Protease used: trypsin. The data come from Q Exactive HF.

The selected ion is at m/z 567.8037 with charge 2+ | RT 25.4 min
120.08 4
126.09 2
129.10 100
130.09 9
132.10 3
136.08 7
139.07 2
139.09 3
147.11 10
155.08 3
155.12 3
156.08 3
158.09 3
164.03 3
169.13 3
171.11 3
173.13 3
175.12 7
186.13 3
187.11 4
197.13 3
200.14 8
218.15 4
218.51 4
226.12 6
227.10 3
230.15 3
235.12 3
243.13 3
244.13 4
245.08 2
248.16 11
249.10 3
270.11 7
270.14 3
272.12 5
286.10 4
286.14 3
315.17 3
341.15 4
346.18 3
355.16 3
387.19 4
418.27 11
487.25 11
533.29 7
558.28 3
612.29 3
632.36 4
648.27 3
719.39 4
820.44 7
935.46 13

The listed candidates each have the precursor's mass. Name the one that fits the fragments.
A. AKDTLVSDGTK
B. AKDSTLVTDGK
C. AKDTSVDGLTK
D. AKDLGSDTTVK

It is C, AKDTSVDGLTK.

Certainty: secure, 99%
Ions assigned: 147.11 y1, 248.16 y2, 418.27 y4, 533.29 y5, 632.36 y6, 719.39 y7, 820.44 y8, 935.46 y9, 200.14 b2, 315.17 b3, 129.10 y1-H2O, 130.09 y1-NH3, 230.15 y2-H2O, 272.12 internal-VDG, 286.14 internal-DGL, 387.19 internal-DGLT